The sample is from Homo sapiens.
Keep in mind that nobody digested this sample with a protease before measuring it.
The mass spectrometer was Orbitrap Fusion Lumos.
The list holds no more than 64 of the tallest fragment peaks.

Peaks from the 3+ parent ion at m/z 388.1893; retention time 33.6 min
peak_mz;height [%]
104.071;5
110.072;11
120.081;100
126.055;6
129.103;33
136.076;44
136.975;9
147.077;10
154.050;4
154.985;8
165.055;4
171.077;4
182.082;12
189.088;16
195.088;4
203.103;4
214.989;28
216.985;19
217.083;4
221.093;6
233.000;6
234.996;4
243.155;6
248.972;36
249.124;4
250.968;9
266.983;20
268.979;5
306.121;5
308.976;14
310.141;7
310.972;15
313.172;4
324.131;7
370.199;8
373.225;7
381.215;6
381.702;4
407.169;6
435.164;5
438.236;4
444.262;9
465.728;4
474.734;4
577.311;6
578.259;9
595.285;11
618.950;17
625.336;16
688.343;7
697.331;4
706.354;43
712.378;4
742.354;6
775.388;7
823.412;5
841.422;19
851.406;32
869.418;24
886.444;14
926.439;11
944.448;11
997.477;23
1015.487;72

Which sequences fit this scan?
* FEREYKYGA, 99%

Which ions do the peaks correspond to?
120.081 immonium F; 1015.487 y8; 136.076 immonium Y; 869.418 y7-NH3; 997.477 y8-H2O; 886.444 y7; 147.077 y2; 578.259 internal EREY; 310.141 y3; 577.311 internal REYK; 438.236 y4; 249.124 a2

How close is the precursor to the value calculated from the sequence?
The deviation from the calculated m/z of 388.1891 is +0.5 ppm.

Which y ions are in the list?
y2, y3, y4, y7 and y8.